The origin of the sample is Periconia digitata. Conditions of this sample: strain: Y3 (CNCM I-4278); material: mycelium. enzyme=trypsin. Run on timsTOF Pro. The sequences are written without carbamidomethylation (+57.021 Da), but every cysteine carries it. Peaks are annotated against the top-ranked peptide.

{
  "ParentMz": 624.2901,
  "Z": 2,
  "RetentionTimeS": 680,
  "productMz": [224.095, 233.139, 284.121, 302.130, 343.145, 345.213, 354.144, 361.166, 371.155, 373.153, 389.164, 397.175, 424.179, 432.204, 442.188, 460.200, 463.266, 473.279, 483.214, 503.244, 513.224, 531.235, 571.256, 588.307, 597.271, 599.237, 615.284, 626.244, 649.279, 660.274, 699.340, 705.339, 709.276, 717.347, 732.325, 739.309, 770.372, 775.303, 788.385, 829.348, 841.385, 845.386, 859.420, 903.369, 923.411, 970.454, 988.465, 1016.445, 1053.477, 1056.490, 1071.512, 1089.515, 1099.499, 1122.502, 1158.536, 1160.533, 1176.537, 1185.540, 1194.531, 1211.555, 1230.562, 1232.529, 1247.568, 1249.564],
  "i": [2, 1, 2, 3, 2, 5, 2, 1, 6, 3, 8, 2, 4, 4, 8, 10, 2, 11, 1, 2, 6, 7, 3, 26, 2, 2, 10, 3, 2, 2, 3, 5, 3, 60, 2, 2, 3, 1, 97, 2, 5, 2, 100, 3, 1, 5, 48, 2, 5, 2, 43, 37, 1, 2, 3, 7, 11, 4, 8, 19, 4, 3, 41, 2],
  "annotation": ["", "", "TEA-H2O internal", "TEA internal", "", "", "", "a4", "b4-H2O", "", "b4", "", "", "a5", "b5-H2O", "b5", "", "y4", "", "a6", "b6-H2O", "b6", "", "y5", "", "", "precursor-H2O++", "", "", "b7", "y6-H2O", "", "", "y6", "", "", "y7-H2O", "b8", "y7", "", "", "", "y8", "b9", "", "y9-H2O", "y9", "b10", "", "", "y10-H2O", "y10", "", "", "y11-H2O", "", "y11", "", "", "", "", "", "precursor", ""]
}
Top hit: ASTEAAEDQLGR
Match confidence: 99%
Calculated monoisotopic mass: 1246.5790 Da
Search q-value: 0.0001
Species: Periconia digitata
Termini: one end was not made by the enzyme
Order taken from the database: G11-R12